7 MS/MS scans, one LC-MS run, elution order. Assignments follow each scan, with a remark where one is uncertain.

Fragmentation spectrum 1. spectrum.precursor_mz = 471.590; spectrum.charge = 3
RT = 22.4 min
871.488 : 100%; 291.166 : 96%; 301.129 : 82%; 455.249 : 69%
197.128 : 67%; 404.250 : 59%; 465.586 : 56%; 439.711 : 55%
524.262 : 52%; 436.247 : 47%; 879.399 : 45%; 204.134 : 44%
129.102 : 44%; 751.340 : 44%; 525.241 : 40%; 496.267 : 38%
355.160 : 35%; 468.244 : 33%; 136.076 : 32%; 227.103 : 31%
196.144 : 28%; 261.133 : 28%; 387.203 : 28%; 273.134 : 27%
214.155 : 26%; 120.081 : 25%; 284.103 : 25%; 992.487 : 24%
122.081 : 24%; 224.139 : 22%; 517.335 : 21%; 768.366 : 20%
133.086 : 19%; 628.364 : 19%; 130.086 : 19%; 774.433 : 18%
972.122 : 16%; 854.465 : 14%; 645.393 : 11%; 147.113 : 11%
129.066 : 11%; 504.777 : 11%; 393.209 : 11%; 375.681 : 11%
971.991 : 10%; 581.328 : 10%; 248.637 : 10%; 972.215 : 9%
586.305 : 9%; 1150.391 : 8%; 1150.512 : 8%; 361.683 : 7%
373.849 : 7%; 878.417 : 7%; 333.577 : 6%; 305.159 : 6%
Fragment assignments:
  147.11 y1 +K
  204.13 y2 +G
  291.17 y3 +S
  404.25 y4 +I
  517.34 y5 +L
  645.39 y6 +Q
  774.43 y7 +E
  871.49 y8 +P
  436.25 y8++
  504.78 y9++ +H
  586.31 y10++ +Y
  768.37 b6
  129.10 y1-H2O
  130.09 y1-NH3
  628.36 y6-NH3
  854.47 y8-NH3
  496.27 y9-NH3++
  224.14 b2-H2O
  387.20 b3-H2O
  524.26 b4-H2O
  525.24 b4-NH3
  751.34 b6-NH3
  375.68 b6-H2O++
  878.42 b7-H2O
  879.40 b7-NH3
  439.71 b7-H2O++
  992.49 b8-NH3
  214.16 a2
  465.59 precursor-H2O+++
  227.10 PE internal
  273.13 YH-CO internal
  301.13 YH internal
  355.16 PEQ internal
  468.24 PEQL internal
  581.33 PEQLI internal
  136.08 Imm-Y
Match: QIYHPEQLISGK
Estimated confidence: 0.99
Other contenders: none

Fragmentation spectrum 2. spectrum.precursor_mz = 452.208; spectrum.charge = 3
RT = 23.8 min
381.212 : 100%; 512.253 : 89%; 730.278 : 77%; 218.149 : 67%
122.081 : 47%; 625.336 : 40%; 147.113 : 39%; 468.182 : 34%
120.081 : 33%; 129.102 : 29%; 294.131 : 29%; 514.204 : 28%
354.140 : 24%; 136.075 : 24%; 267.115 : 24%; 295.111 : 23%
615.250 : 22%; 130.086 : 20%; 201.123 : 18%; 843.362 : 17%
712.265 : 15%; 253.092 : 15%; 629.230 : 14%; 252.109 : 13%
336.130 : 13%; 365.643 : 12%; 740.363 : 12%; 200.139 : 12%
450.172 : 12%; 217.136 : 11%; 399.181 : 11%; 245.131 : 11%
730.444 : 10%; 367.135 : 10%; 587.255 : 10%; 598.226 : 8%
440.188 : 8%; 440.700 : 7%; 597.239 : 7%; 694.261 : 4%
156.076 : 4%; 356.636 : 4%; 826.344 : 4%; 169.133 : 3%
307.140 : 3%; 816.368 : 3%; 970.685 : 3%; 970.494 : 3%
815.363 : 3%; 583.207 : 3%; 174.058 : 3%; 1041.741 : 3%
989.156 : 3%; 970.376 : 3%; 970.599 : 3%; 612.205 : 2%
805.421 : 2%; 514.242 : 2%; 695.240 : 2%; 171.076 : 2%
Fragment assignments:
  147.11 y1 +K
  218.15 y2 +A
  381.21 y3 +Y
  512.25 y4 +M
  625.34 y5 +L
  740.36 y6 +D
  354.14 b3 +TDH
  468.18 b4 +N
  615.25 b5 +F
  730.28 b6 +D
  365.64 b6++
  843.36 b7 +L
  129.10 y1-H2O
  130.09 y1-NH3
  200.14 y2-H2O
  201.12 y2-NH3
  336.13 b3-H2O
  450.17 b4-H2O
  597.24 b5-H2O
  598.23 b5-NH3
  712.27 b6-H2O
  356.64 b6-H2O++
  440.19 a4
  587.26 a5
  815.36 a7
  217.14 LM-CO internal
  245.13 LM internal
  252.11 HN internal
  253.09 DH internal
  267.12 MY-CO internal
  295.11 MY internal
  367.14 DHN internal
  514.20 DHNF internal
  120.08 Imm-F
  136.08 Imm-Y
Match: TDHNFDLMYAK
Estimated confidence: 0.99
Other contenders: none

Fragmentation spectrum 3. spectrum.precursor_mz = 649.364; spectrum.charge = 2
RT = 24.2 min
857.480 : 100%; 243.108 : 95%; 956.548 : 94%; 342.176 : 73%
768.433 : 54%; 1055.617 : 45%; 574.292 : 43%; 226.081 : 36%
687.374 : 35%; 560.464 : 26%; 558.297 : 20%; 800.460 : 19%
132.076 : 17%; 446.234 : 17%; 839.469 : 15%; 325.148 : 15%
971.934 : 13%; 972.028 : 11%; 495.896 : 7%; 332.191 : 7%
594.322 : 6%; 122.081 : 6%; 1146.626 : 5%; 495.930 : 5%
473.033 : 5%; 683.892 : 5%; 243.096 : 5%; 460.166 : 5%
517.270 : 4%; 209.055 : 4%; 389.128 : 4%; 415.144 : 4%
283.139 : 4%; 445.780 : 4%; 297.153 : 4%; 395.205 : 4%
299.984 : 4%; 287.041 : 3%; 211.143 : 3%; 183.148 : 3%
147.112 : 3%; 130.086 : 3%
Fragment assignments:
  147.11 y1 +K
  332.19 y4 +GAG
  446.23 y5 +N
  517.27 y6 +A
  574.29 y7 +G
  687.37 y8 +L
  800.46 y9 +L
  857.48 y10 +G
  956.55 y11 +V
  1055.62 y12 +V
  243.11 b2 +NQ
  342.18 b3 +V
  130.09 y1-NH3
  226.08 b2-NH3
  325.15 b3-NH3
  594.32 b6-NH3
Match: NQVVGLLGANGAGK
Estimated confidence: 0.99
Other contenders: none

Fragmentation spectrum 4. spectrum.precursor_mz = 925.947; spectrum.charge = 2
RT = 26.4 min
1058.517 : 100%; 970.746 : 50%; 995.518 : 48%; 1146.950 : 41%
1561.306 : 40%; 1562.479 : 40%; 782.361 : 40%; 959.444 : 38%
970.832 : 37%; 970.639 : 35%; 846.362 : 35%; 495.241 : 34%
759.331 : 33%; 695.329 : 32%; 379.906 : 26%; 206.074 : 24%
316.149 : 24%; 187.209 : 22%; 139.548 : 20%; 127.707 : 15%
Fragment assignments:
  759.33 y7
  846.36 y8 +S
  959.44 y9 +L
  1058.52 y10 +V
  316.15 b3 +SDL
  695.33 y7-CH4SO
  782.36 y8-CH4SO
Match: SDLYTNVVLSGGSTM[Oxidation]YK
Estimated confidence: 0.90
Other contenders: none

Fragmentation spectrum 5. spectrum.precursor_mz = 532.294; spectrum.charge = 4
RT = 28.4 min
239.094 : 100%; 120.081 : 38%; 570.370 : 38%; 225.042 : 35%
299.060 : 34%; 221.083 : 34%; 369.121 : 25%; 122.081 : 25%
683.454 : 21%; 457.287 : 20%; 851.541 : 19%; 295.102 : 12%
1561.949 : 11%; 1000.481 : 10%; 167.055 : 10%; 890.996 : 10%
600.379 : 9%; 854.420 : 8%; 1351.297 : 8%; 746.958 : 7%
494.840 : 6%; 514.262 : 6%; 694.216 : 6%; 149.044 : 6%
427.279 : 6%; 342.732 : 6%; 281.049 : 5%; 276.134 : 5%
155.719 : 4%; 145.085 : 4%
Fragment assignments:
  457.29 y4
  570.37 y5 +I
  683.45 y6 +I
  851.54 y8 +PA
  746.96 y14++
  276.13 b3 +AGF
  120.08 Imm-F
Match: AGFAGDDAPRAVFPAIIGRPK
Estimated confidence: 0.90
Other contenders: none

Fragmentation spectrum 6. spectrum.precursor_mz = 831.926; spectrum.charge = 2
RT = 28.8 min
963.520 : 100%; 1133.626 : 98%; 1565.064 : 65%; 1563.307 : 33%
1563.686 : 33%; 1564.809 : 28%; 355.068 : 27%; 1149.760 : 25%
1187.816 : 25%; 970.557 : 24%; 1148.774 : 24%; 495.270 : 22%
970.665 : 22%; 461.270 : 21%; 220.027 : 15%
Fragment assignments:
  461.27 y4
  963.52 y9
  1133.63 y11 +GL
Match: GASEGQGLGNAFLSNIK
Estimated confidence: 0.60
Other contenders: none

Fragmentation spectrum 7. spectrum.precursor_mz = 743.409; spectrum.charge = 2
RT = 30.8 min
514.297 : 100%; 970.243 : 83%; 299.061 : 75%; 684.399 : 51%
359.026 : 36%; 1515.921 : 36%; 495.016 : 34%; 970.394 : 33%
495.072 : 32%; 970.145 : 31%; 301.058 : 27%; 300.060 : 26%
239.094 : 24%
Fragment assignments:
  514.30 y5
  684.40 y7 +GL
Match: NSLSMGLVGLPNVGK
Estimated confidence: 0.60
Other contenders: none

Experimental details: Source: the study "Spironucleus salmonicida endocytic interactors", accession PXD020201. Species: Spironucleus salmonicida. The study looks at the endocytic system of Giardia lamblia and related metamonads, including clathrin heavy chain (CHC) and light chain across lineages. For Spironucleus salmonicida, HA-tagged CHC interactors were identified by native (non-cross-linked) co-immunoprecipitation, with co-IPs from non-transgenic wild-type parasites as controls. The sample: extract: native anti-HA co-immunoprecipitation eluate. Enzymatic digestion was performed using trypsin. Run on Orbitrap Fusion Lumos.